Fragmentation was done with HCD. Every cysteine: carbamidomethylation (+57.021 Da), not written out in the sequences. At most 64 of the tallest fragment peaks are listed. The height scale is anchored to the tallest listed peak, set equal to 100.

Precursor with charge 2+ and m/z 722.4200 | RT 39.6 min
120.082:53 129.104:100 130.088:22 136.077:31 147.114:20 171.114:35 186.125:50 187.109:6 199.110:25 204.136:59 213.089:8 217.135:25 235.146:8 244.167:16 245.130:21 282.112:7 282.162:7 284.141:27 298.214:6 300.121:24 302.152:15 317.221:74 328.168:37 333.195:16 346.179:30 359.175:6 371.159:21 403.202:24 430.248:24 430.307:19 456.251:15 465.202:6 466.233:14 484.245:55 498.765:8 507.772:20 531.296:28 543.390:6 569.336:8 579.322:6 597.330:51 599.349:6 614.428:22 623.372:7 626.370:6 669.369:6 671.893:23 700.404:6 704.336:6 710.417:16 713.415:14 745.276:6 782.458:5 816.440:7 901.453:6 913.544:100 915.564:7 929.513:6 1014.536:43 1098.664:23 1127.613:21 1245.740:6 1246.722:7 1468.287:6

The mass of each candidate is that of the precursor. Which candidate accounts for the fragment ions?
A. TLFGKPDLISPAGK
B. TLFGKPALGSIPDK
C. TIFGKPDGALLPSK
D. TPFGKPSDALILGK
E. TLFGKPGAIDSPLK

Option D. Count the b and y ions that match: 3 for A, 2 for B, 3 for C, 19 for D and 2 for E.

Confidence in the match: 99%
Fragment matches:
immonium F: 120.082
y1-H2O: 129.104
y1-NH3: 130.088
y1: 147.114
a2: 171.114
y2-H2O: 186.125
y2-NH3: 187.109
b2: 199.110
y2: 204.136
int. PF-CO: 217.135
int. PF: 245.130
int. PSD-H2O: 282.112
int. ALI: 298.214
int. PSD: 300.121
int. PFG: 302.152
y3: 317.221
b3-H2O: 328.168
int. FGK: 333.195
b3: 346.179
int. PSDA: 371.159
b4: 403.202
int. PFGK: 430.248
y4: 430.307
int. PSDAL: 484.245
b10-H2O++: 498.765
b10++: 507.772
b5: 531.296
y5: 543.390
int. PSDALI: 597.330
y6: 614.428
y12++: 623.372
y13++: 671.893
precursor-H2O++: 713.415
b9: 901.453
y9: 913.544
b10: 1014.536
y11: 1098.664
b11: 1127.613
y12: 1245.740